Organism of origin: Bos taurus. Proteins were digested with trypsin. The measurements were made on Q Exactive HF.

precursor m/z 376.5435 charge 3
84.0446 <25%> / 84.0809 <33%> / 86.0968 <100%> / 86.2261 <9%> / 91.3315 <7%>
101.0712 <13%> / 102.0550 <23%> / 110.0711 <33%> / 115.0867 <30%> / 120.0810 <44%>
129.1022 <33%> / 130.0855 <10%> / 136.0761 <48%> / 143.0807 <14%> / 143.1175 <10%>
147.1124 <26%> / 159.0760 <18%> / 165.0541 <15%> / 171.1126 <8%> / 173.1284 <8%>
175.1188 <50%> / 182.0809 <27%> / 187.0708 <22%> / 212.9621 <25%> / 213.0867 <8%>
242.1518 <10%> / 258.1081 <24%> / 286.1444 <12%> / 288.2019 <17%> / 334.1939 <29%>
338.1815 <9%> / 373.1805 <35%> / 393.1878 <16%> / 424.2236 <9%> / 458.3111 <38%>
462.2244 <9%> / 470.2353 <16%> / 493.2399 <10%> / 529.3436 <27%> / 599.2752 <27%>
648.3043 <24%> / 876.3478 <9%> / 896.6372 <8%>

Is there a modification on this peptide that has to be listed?
No modification to report.

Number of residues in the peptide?
It has 10 residues.

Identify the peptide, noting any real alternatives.
TRDPEAGLLR
ID confidence: 99%

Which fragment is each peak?
86.0968 is imm L/I, 175.1188 is y1, 458.3111 is y4, 373.1805 is b3, 529.3436 is y5, 599.2752 is b5, 84.0446 is imm E-H2O, 258.1081 is int EAG, 102.0550 is imm E, 288.2019 is y2, 470.2353 is b4

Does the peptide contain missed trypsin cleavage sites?
n = 1; after R2.